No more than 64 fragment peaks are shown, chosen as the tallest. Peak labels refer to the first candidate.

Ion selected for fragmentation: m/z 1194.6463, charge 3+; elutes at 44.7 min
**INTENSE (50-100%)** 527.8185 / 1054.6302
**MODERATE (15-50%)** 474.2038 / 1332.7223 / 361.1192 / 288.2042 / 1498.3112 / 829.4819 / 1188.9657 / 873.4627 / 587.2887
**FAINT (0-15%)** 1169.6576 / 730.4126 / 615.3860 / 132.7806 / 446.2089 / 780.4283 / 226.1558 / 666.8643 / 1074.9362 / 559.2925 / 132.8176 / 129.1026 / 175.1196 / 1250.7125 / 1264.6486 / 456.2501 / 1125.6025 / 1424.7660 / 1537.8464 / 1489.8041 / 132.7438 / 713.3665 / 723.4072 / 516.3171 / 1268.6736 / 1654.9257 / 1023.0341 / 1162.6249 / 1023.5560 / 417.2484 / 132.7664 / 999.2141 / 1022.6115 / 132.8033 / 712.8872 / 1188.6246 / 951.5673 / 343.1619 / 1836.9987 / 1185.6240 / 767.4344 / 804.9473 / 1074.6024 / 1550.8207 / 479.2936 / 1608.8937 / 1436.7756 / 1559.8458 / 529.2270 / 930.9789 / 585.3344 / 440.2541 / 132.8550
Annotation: 175.1196 -> y1, 226.1558 -> internal-PK, 288.2042 -> y2, 343.1619 -> internal-NDL, 361.1192 -> b3, 417.2484 -> y3, 440.2541 -> internal-DPKV, 446.2089 -> a4, 456.2501 -> internal-NDLI, 474.2038 -> b4, 479.2936 -> y8^2+, 516.3171 -> y4, 527.8185 -> y9^2+, 559.2925 -> a5, 585.3344 -> y10^2+, 587.2887 -> b5, 615.3860 -> y5, 666.8643 -> y11^2+, 712.8872 -> b13^2+, 723.4072 -> y12^2+, 730.4126 -> y6, 780.4283 -> y13^2+, 804.9473 -> b15^2+, 829.4819 -> y7, 873.4627 -> y15^2+, 930.9789 -> y16^2+, 1023.0341 -> y18^2+, 1054.6302 -> y9, 1074.6024 -> y29^3+, 1074.9362 -> y29^3+ isotope, 1125.6025 -> b21^2+, 1169.6576 -> y10, 1188.9657 -> p-NH3^3+, 1264.6486 -> b23^2+, 1268.6736 -> b11, 1332.7223 -> y11, 1424.7660 -> b13, 1489.8041 -> y27-NH3^2+, 1498.3112 -> y27^2+, 1537.8464 -> b14, 1559.8458 -> y13, 1608.8937 -> b15, 1836.9987 -> b17
Peptide: MNDLIPISRVEGVIALDGENIYDPKVDVVELR (prob. 0.99)
Modified residues: none; Molecular formula: C158H261N41O51S; Cleavages seen: 22 of 31; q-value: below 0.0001; From protein: Phosphate import ATP-binding protein PstB (pstB, Q72D46); Taxon: Nitratidesulfovibrio vulgaris

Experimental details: The study covers Nitratidesulfovibrio vulgaris str. Hildenborough and Methanococcus maripaludis S2. The digest was prepared with trypsin. Precursors were fragmented using HCD; instrument: Orbitrap Exploris 480.